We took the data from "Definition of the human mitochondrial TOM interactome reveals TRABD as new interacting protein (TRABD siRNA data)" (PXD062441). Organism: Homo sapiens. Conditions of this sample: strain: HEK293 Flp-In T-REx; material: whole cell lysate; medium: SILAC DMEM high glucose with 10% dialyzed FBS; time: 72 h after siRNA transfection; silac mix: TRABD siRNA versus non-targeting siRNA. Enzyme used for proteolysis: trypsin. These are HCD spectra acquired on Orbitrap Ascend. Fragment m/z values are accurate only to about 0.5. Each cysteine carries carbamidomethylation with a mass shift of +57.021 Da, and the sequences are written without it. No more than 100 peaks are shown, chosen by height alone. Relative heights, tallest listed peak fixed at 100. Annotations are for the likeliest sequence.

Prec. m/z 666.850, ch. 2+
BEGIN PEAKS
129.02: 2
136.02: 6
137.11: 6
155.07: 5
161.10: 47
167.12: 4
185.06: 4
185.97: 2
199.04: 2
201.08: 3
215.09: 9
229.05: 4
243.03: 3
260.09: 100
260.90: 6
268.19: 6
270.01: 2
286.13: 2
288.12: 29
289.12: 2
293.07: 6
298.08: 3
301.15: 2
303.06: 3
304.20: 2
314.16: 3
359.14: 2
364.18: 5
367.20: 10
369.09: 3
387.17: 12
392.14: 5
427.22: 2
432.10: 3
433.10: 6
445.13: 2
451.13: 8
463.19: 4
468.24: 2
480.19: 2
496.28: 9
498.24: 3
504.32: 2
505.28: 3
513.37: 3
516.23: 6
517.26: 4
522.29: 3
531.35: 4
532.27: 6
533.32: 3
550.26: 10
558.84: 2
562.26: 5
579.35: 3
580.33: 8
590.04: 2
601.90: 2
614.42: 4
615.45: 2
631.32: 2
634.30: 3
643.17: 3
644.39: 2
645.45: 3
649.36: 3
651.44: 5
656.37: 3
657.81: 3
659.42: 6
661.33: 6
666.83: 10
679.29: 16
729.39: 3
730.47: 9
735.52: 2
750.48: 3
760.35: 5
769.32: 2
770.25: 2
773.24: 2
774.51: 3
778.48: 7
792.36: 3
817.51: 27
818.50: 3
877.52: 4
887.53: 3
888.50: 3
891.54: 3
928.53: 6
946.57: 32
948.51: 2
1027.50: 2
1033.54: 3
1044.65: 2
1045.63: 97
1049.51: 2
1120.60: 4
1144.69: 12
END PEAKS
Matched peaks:
immonium Y: 136.02
y1-H2O: 167.12
y1: 185.06
b2: 268.19
y2: 298.08
b3: 367.20
y3-H2O: 427.22
b4-H2O: 480.19
b4: 498.24
b5: 661.33
b6: 774.51
y6-H2O: 817.51
Likeliest peptide: K[Label:13C(6)15N(2)]MVMYLNM[Oxidation]LR[Label:13C(6)15N(4)] (prob. 0.85)
Elemental formula: C45[13C]12H99N9[15N]6O14S3
Monoisotopic mass: 1331.6883 Da
Intensity explained: 11%
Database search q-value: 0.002
Protein: Sorting nexin-27 (SNX27, Q96L92)
Taxon: Homo sapiens
Residues the ladder does not order: K1-M2, N7-M8